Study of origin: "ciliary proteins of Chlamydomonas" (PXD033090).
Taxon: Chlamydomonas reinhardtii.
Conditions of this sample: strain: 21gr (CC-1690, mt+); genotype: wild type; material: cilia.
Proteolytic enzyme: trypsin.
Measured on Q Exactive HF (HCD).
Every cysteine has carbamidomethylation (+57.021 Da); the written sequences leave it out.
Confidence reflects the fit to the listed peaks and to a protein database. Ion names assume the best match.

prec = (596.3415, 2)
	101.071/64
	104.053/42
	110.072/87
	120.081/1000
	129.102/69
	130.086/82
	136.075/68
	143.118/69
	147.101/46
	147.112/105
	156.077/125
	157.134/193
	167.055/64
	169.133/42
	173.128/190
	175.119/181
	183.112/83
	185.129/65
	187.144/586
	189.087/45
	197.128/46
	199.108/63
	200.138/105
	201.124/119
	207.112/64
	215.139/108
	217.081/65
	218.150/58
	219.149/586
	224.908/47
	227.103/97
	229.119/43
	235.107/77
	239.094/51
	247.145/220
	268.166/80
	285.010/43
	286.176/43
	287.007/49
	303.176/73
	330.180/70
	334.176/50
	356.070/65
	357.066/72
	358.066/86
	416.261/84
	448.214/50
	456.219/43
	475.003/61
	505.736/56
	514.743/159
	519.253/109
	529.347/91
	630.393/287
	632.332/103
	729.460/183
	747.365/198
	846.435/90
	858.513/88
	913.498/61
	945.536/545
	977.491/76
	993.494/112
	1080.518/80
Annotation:
175.119  y1 +R
303.176  y2 +Q
416.261  y3 +L
529.347  y4 +L
630.393  y5 +T
729.460  y6 +V
858.513  y7 +E
945.536  y8 +S
247.145  b2 +VF
334.176  b3 +S
219.149  a2
187.144  internal-TL-28
189.087  internal-SE-28
197.128  internal-TL-18
207.112  internal-FS-28
215.139  internal-TL
217.081  internal-SE
229.119  internal-EV
235.107  internal-FS
101.071  imm(Q)
120.081  imm(F)
First choice: VFSEVTLLQR
ID confidence: firm, 99%
PTMs: none; Elemental formula: C54H90N14O16; Calculated mass: 1190.6659 Da; Share of listed intensity explained: 56%; Backbone bonds with an ion: 8 of 9; Source protein: Protein kinase domain-containing protein (CHLRE_14g626466v5, A0A2K3CYC2); Protein positions: 90-99
Probably co-isolated: LSFVDLAGSER, 2+, precursor 597.31. Ions: b2 201.124, y4 448.214, y5 519.253, y6 632.332, y7 747.365, y8 846.435, y9 993.494